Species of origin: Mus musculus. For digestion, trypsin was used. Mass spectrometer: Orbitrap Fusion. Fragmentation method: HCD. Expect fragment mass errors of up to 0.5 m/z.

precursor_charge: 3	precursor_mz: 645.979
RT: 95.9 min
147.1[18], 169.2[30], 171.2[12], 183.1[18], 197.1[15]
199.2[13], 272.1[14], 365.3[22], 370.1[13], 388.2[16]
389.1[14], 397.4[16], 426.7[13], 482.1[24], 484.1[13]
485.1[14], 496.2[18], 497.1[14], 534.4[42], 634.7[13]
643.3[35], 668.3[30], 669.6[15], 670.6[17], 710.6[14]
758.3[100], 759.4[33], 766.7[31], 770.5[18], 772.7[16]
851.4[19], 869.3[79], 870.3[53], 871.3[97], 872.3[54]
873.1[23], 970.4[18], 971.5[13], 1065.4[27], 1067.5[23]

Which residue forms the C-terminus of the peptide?
Lysine, K.

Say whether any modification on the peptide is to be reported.
No modifications to list.

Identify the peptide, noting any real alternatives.
  VGDPLGESGGPVLDFMSMK (0.99)

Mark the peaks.
758.3 y6 | 871.3 y7 | 869.3 b10 | 872.3 y7 isotope | 870.3 b10 isotope | 534.4 y9^2 | 643.3 y5 | 759.4 y6 isotope | 668.3 b7 | 1065.4 b12 | 482.1 b5 | 1067.5 y9 | 496.2 y4 | 970.4 y8 | 147.1 y1 | 183.1 y3^2 | 272.1 b3 | 634.7 y12^2 | 484.1 b11^2 | 971.5 y8 isotope